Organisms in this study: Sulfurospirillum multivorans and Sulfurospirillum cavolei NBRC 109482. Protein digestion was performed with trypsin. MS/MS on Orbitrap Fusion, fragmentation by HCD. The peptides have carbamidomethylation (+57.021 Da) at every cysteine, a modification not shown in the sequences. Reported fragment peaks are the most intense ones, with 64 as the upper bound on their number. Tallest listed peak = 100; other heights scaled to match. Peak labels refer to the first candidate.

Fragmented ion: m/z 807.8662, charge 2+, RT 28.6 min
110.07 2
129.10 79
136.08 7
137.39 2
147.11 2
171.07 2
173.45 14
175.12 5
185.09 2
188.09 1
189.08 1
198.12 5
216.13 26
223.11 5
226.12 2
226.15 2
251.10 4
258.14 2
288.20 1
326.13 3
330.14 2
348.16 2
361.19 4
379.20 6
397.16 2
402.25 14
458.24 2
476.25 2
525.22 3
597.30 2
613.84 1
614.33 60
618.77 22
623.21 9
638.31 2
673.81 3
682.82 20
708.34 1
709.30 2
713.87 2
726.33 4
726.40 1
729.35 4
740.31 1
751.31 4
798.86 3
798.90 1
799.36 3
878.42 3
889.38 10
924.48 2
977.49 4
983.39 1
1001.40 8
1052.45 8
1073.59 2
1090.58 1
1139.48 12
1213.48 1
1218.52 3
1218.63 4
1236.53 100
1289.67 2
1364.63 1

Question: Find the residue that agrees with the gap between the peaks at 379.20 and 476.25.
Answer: The residue matching the gap of 97.05 is proline (P), residue mass 97.05.

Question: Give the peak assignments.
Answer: 175.12: y1 +R, 288.20: y2 +I, 402.25: y3 +N, 614.33: y5 +PD, 729.35: y6 +D, 889.38: y7 +C, 1052.45: y8 +Y, 1139.48: y9 +S, 1236.53: y10 +P, 618.77: y10^2, 1364.63: y11 +K, 682.82: y11^2, 251.10: b2 +YS, 379.20: b3 +K, 476.25: b4 +P, 1001.40: b8, 1213.48: b10 +PD, 597.30: y5-NH3, 1218.52: y10-H2O, 673.81: y11-H2O^2, 361.19: b3-H2O, 458.24: b4-H2O, 708.34: b6-H2O, 983.39: b8-H2O, 223.11: a2, 798.86: precursor-H2O^2, 185.09: PS internal, 198.12: SK-H2O internal, 216.13: SK internal, 226.15: KP internal, 330.14: PSY-H2O internal, 348.16: PSY internal, 623.21: PSYCD internal, 136.08: immonium Y, 799.36: precursor-H2O^2 iso1

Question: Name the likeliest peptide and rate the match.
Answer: YSKPSYCDPDNIR
Confidence: confident
Lower-ranked matches: -
Probable co-eluting peptide: MGHAGAIVSGSAGTAAEK (2+, m/z 807.90): 147.11: y1, 326.13: b3, 397.16: b4, 525.22: b6, 638.31: b7, 878.42: y10, 977.49: y11, 1090.58: y12, 1218.63: y14, 1289.67: y15